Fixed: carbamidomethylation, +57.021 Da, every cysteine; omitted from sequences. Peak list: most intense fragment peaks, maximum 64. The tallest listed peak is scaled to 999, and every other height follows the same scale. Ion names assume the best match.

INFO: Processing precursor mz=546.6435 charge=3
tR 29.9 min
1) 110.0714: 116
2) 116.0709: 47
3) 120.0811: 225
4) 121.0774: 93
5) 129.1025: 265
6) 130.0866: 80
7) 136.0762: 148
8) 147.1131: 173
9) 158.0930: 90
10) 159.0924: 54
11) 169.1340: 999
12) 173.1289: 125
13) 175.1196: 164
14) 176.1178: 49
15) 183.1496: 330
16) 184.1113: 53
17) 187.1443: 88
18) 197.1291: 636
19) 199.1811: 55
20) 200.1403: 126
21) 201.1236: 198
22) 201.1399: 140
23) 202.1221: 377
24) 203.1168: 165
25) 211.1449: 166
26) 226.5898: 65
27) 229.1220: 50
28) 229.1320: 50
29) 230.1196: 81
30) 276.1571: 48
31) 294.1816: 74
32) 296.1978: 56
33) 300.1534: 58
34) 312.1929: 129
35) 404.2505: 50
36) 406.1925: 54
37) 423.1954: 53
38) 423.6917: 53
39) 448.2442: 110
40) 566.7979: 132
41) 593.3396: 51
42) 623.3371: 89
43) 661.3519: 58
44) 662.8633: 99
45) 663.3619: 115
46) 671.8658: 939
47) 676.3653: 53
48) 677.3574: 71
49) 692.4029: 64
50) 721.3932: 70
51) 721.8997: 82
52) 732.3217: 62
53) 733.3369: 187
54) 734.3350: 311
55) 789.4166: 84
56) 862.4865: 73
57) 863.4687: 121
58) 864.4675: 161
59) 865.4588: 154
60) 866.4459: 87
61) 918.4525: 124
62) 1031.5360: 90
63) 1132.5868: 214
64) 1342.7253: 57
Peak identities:
147.1131  y1
276.1571  y2
404.2505  y3
661.3519  y5
789.4166  y6
918.4525  y7
1031.5360  y8
1132.5868  y9
566.7979  y9 2+
623.3371  y10 2+
1342.7253  y11
671.8658  y11 2+
448.2442  y11 3+
721.3932  y12 2+
197.1291  b2
296.1978  b3
129.1025  y1-H2O
130.0866  y1-NH3
662.8633  y11-H2O 2+
169.1340  a2
183.1496  int PL-CO
211.1449  int PL
294.1816  int PVP
312.1929  int PLT
663.3619  y11-H2O 2+ iso1
721.8997  y12 2+ iso1
Best hit: VPVPLTLEQQEKEK
Confidence in the match: 99%
Theoretical neutral mass: 1636.9036 Da
Mass error: +3.1 ppm
Matched intensity: 56%
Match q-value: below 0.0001
Neutral mass: 1636.909 Da
Residues the ladder does not order: V1-P2, Q10-E11

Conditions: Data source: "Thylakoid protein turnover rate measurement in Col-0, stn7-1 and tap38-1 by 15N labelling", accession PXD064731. Sample source (organism): Arabidopsis thaliana. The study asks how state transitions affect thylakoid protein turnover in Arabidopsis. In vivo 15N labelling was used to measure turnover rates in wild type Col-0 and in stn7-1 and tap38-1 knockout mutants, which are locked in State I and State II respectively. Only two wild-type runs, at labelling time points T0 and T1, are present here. The sample: strain: Col-0; genotype: wild type; treatment: 15N metabolic labelling. Digested with trypsin. Instrument: Orbitrap Exploris 240; fragmentation: HCD.